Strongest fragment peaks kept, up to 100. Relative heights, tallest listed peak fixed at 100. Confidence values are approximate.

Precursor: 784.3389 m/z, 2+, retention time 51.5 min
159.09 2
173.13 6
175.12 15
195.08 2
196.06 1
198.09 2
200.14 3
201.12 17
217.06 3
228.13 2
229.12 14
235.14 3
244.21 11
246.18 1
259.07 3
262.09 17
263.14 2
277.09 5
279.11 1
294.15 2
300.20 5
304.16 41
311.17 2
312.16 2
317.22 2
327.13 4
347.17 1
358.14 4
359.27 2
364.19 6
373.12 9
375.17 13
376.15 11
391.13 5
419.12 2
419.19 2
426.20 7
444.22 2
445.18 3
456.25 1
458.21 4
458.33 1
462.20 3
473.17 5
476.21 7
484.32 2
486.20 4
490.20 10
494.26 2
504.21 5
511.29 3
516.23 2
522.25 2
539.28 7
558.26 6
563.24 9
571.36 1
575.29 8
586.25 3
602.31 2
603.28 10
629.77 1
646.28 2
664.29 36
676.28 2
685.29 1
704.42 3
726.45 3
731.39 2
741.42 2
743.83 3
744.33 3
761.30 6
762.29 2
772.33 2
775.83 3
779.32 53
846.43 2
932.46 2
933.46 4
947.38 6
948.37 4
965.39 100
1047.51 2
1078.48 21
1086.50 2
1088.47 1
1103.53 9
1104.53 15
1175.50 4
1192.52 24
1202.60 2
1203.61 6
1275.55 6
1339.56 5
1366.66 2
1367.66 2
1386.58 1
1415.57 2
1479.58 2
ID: VEM[+15.9949]NLWDTSGDER (0.99)
Formula: C64H98N18O26S | Share of listed intensity explained: 73% | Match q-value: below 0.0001 | Order not shown by the fragments: V1-E2
Ions assigned:
  159.09 W immonium
  175.12 y1
  200.14 internal-NL-28
  201.12 a2
  228.13 internal-NL
  229.12 b2
  259.07 internal-EM[+15.9949]-18
  262.09 internal-M[+15.9949]N
  277.09 internal-EM[+15.9949]
  304.16 y2
  312.16 b3-64
  358.14 b3-18
  373.12 internal-EM[+15.9949]N-18
  375.17 internal-M[+15.9949]NL
  376.15 b3
  391.13 internal-EM[+15.9949]N
  419.19 y3
  462.20 a4
  473.17 b4-17
  476.21 y4
  490.20 b4
  504.21 internal-EM[+15.9949]NL
  539.28 b5-64
  563.24 y5
  575.29 a5
  586.25 b5-17
  603.28 b5
  646.28 y6-18
  664.29 y6
  761.30 y7-18
  762.29 y7-17
  772.33 b6-17
  775.83 prec-17^2
  779.32 y7
  947.38 y8-18
  948.37 y8-17
  965.39 y8
  1078.48 y9
  1175.50 y10-17
  1192.52 y10
  1339.56 y11

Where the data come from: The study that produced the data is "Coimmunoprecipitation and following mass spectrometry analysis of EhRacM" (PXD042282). Material from Entamoeba histolytica HM-1:IMSS was analysed. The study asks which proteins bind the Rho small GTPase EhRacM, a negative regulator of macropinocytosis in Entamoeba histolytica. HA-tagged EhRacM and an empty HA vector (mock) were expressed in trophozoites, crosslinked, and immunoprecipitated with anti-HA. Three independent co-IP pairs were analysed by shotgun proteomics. The sample: strain: HM-1:IMSS; material: trophozoites; genotype: empty vector (pEhEx-HA mock); treatment: DSP crosslinking; medium: BIS medium; extract: anti-HA co-immunoprecipitation eluate. Enzyme: trypsin. Spectra were acquired on Orbitrap Fusion Lumos.